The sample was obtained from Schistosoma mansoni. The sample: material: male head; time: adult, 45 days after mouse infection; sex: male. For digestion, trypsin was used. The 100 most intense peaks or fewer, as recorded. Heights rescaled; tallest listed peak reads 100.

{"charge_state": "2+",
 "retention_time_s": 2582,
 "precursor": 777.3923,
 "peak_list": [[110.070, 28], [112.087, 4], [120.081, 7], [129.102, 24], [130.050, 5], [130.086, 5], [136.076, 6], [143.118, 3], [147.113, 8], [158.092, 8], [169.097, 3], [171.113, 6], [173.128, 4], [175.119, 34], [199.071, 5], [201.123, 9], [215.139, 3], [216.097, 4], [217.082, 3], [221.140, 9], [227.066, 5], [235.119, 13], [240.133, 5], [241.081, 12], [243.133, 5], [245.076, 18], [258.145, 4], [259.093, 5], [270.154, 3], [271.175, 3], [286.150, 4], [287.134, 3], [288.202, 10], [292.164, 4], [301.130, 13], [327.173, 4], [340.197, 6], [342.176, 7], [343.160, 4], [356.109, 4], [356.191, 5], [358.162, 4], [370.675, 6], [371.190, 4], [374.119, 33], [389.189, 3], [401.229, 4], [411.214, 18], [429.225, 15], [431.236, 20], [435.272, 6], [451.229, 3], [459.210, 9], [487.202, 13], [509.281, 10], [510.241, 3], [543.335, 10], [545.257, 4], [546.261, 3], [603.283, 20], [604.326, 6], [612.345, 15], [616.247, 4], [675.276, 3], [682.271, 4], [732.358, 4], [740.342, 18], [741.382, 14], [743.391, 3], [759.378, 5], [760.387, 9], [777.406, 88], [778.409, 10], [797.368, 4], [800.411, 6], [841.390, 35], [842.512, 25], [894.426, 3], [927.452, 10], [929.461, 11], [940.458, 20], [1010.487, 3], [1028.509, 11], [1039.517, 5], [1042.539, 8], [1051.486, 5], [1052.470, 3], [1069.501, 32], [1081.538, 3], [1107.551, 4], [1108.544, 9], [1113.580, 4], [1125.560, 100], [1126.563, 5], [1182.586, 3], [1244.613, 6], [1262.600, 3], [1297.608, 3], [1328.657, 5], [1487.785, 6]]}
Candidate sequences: {"KYHPTWHC[Carbamidomethyl]IVGR": 0.99}
Calculated monoisotopic mass: 1552.7721 Da; Share of listed intensity explained: 31%; Species: Schistosoma mansoni
Identified fragments: y9 = 1125.56, y1 = 175.12, H immonium = 110.07, b9-H2O 2+ = 603.28, b3-H2O = 411.21, b3 = 429.23, y6 = 741.38, y8 = 1028.51, y7 = 927.45, y9-NH3 = 1108.54, y1-NH3 = 158.09, y5 = 604.33, Y immonium = 136.08, y10-H2O = 1244.61, y9 iso1 = 1126.56, y6 2+ = 371.19, a3 = 401.23, b2 = 292.16, y9-H2O = 1107.55, int(PTWHC[Carbamidomethyl]) = 682.27, R-NH3 immonium = 112.09, y8-H2O = 1010.49